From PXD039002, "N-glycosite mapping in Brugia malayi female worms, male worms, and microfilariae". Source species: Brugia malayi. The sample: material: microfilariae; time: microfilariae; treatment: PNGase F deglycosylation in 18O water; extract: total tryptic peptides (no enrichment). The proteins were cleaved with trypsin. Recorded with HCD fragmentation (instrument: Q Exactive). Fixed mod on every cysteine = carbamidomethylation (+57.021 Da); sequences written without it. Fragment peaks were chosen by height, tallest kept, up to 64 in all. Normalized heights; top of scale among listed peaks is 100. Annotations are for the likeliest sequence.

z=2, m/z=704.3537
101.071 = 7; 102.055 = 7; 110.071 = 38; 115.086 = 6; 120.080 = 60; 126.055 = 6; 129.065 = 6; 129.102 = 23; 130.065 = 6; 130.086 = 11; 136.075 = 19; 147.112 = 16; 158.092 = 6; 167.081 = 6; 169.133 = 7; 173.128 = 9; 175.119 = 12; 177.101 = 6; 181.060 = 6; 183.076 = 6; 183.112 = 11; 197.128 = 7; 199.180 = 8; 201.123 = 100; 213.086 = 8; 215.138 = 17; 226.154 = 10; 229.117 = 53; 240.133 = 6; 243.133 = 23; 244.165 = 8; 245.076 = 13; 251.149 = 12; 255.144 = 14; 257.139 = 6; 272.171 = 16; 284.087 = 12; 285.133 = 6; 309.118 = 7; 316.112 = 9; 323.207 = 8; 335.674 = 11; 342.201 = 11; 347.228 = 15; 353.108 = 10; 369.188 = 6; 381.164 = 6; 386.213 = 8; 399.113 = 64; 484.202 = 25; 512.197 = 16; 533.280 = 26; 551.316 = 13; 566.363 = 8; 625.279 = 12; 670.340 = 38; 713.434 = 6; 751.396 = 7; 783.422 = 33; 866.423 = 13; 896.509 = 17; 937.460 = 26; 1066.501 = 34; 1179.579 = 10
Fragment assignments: 102.055 imm(E), 120.080 imm(F), 129.102 y1-H2O, 130.086 y1-NH3, 147.112 y1, 201.123 a2, 229.117 b2, 316.112 internal EAD, 342.201 b3, 347.228 y3, 551.316 y5, 751.396 y7, 866.423 y8, 937.460 y9, 1066.501 y10, 1179.579 y11
Candidate peptides: {"DLIEADEAGFSLK": 0.99}
Molecular formula: C62H98N14O23 | Mass error: -0.1 ppm | Matched intensity: 39% | Order not fixed by the main ion series: D1-L2, E7-A8, G9-F10, S11-L12